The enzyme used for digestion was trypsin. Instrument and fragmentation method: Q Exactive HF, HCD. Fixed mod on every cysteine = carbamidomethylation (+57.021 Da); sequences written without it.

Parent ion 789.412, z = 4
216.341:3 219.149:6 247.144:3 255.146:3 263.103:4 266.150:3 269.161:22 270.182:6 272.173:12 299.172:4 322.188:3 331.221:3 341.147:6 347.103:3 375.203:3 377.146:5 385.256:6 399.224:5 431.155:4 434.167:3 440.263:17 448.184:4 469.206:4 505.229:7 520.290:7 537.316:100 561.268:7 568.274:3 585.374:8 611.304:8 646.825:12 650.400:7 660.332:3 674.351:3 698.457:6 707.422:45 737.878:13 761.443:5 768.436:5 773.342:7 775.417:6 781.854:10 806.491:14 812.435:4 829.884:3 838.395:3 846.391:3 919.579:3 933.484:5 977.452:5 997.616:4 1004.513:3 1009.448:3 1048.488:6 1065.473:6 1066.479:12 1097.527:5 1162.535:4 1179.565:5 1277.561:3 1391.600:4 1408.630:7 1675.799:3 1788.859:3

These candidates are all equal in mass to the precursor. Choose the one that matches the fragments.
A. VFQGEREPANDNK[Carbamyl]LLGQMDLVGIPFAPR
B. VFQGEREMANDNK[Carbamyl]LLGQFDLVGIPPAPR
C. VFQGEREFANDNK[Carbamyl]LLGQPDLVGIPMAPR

B, VFQGEREMANDNK[Carbamyl]LLGQFDLVGIPPAPR.

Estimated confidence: good
Peak assignments:
y2: 272.17
y4: 440.26
y5: 537.32
y5 2+: 269.16
y6: 650.40
y7: 707.42
y8: 806.49
y9: 919.58
b2: 247.14
b3: 375.20
b5: 561.27
b8: 977.45
b9: 1048.49
b10: 1162.54
b11: 1277.56
b12: 1391.60
b13 2+: 781.85
b14: 1675.80
b14 2+: 838.40
b15: 1788.86
y2-NH3: 255.15
y5-NH3: 520.29
b13-NH3 2+: 773.34
b14-NH3 2+: 829.88
a2: 219.15
int(FD): 263.10
int(PPA): 266.15
int(LVG): 270.18
int(LGQ): 299.17
int(GQFD): 448.18